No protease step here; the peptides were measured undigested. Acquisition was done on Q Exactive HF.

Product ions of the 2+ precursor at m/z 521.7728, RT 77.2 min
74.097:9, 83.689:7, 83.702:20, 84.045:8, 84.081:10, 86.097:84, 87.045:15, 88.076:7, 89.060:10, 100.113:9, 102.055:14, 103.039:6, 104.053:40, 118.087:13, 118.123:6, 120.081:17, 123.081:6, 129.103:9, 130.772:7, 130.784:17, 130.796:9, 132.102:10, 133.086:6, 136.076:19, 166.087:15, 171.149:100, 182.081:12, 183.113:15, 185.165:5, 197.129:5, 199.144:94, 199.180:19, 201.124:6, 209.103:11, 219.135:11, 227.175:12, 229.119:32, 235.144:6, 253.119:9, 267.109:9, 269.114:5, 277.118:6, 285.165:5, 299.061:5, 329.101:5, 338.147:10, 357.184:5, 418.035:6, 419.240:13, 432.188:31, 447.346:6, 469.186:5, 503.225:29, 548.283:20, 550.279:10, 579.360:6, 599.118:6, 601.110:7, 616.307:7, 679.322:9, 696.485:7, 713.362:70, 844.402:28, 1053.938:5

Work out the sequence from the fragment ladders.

In neutral form, the 2+ precursor at m/z 521.7728 has a mass of 1041.531 Da.

y ions read from the C-terminal end; the starting point is water plus a proton (19.018):
y1 166.087: +147.069 = F
y3 432.188: +266.101 = a gap that may be E + H (this step gives no order)
y4 503.225: +71.037 = A
y5 616.307: +113.082 = L/I
y6 713.362: +97.055 = P
y7 844.402: +131.040 = M
Intact peptide (MH+) less the final y ion: 198.14 = a gap consistent with V + V

Reading, N- to C-terminus: <gap 198.14>MPLA<gap 266.101>F (unresolved stretches are given as masses). Any L could be I.

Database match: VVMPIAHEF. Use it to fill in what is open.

198.14: VV, 198.137 by calculation
266.101: HE, 266.102 by calculation
Its calculated mass is 1041.532 Da, and the precursor gives 1041.531.

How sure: high
Fragment annotation:
m/z 166.087: y1
m/z 432.188: y3
m/z 503.225: y4
m/z 616.307: y5
m/z 713.362: y6
m/z 357.184: y6(2+)
m/z 844.402: y7
m/z 199.144: b2
m/z 277.118: y2-18
m/z 171.149: a2
m/z 209.103: AH internal
m/z 267.109: HE internal
m/z 338.147: AHE internal
m/z 419.240: PIAH internal
m/z 548.283: PIAHE internal
m/z 84.045: imm E-18
m/z 86.097: imm L/I
m/z 102.055: imm E
m/z 104.053: imm M
m/z 120.081: imm F